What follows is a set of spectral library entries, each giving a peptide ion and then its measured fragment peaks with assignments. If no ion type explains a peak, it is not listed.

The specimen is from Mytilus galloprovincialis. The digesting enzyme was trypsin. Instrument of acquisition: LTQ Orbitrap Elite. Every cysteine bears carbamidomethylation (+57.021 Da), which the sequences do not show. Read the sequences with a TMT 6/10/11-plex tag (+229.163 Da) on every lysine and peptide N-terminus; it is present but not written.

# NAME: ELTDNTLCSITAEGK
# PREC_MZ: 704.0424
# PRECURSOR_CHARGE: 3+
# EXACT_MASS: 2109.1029
	230.169 | 57 <cleaved tag>
	433.296 | 70 <y2>
	562.337 | 52 <y3>
	633.374 | 48 <y4>
	688.370 | 100 <b4>
	734.423 | 83 <y5>
	802.409 | 93 <b5>
	875.461 | 42 <a6>
	903.459 | 90 <b6>
//
Posterior probability: 0.99

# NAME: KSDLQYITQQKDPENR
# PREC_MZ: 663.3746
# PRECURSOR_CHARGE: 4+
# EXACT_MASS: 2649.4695
	101.071 | 2 <Q immonium>
	136.076 | 9 <Y immonium>
	175.119 | 11 <y1>
	230.170 | 30 <cleaved tag>
	272.136 | 7 <y2-NH3>
	289.162 | 17 <y2>
	395.248 | 6 <b3²⁺>
	498.231 | 12 <y4-NH3>
	515.258 | 100 <y4>
	597.353 | 3 <b6²⁺>
	601.348 | 6 <internal QKD>
	630.284 | 5 <y5>
	729.410 | 7 <internal QQKD>
	789.485 | 6 <b3>
	902.566 | 7 <b4>
	1030.628 | 16 <b5>
	1193.688 | 8 <b6>
	1620.851 | 4 <y11>
//
Posterior probability: 0.99

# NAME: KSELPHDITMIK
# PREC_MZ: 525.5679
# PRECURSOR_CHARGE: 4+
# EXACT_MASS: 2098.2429
	104.052 | 10 <M immonium>
	110.071 | 73 <H immonium>
	230.170 | 81 <cleaved tag>
	350.146 | 14 <internal PHD>
	376.276 | 100 <y1>
	402.256 | 7 <b3²⁺>
	489.360 | 74 <y2>
	620.400 | 57 <y3>
	721.449 | 85 <y4>
	803.504 | 9 <b3>
	834.532 | 10 <y5>
	916.581 | 51 <b4>
//
Posterior probability: 0.99

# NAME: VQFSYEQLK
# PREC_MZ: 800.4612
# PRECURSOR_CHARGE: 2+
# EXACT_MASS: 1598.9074
	101.071 | 2 <Q immonium>
	120.081 | 2 <F immonium>
	136.076 | 7 <Y immonium>
	230.170 | 100 <cleaved tag>
	301.243 | 24 <a1>
	329.238 | 29 <b1>
	363.166 | 3 <internal QFS>
	376.275 | 24 <y1>
	380.145 | 2 <internal SYE>
	421.171 | 2 <internal YEQ>
	429.301 | 5 <a2>
	457.297 | 36 <b2>
	489.359 | 16 <y2>
	576.370 | 10 <a3>
	604.365 | 21 <b3>
	617.416 | 20 <y3>
	663.401 | 6 <a4>
	673.389 | 3 <b4-H2O>
	691.397 | 24 <b4>
	746.461 | 12 <y4>
	826.466 | 8 <a5>
	836.445 | 3 <b5-H2O>
	854.462 | 13 <b5>
	909.521 | 10 <y5>
	983.504 | 30 <b6>
	996.556 | 20 <y6>
	1083.566 | 9 <a7>
	1111.566 | 27 <b7>
	1143.625 | 14 <y7>
	1224.647 | 8 <b8>
	1254.652 | 10 <y8-NH3>
	1271.684 | 12 <y8>
//
Posterior probability: 0.99

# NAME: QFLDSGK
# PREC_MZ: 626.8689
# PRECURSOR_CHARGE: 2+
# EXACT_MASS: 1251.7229
	120.081 | 4 <F immonium>
	230.170 | 100 <cleaved tag>
	330.234 | 13 <a1>
	358.228 | 20 <b1>
	376.276 | 21 <y1>
	433.297 | 11 <y2>
	477.299 | 4 <a2>
	505.296 | 13 <b2>
	520.329 | 21 <y3>
	618.383 | 6 <b3>
	635.355 | 10 <y4>
	733.408 | 20 <b4>
	748.438 | 13 <y5>
	820.434 | 2 <b5>
	895.512 | 17 <y6>
//
Posterior probability: 0.99

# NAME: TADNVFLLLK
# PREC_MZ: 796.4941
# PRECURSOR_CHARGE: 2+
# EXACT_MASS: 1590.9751
	120.081 | 15 <F immonium>
	230.078 | 3 <internal DN>
	230.171 | 83 <cleaved tag>
	261.160 | 5 <internal FL>
	301.115 | 4 <internal ADN>
	303.223 | 12 <a1>
	329.147 | 6 <internal DNV>
	331.219 | 24 <b1>
	361.188 | 3 <internal NVF>
	374.260 | 5 <a2>
	376.276 | 46 <y1>
	400.183 | 2 <internal ADNV>
	402.255 | 12 <b2>
	476.215 | 4 <internal DNVF>
	489.361 | 40 <y2>
	499.271 | 3 <b3-H2O>
	517.283 | 65 <b3>
	602.444 | 33 <y3>
	603.332 | 6 <a4>
	631.326 | 75 <b4>
	702.399 | 42 <a5>
	715.529 | 27 <y4>
	730.395 | 69 <b5>
	849.466 | 19 <a6>
	862.598 | 33 <y5>
	877.464 | 100 <b6>
	961.666 | 6 <y6>
	962.549 | 18 <a7>
	973.526 | 5 <b7-NH3>
	990.546 | 72 <b7>
	1075.708 | 6 <y7>
	1103.634 | 33 <b8>
	1190.732 | 12 <y8>
	1216.706 | 13 <b9>
//
Posterior probability: 0.99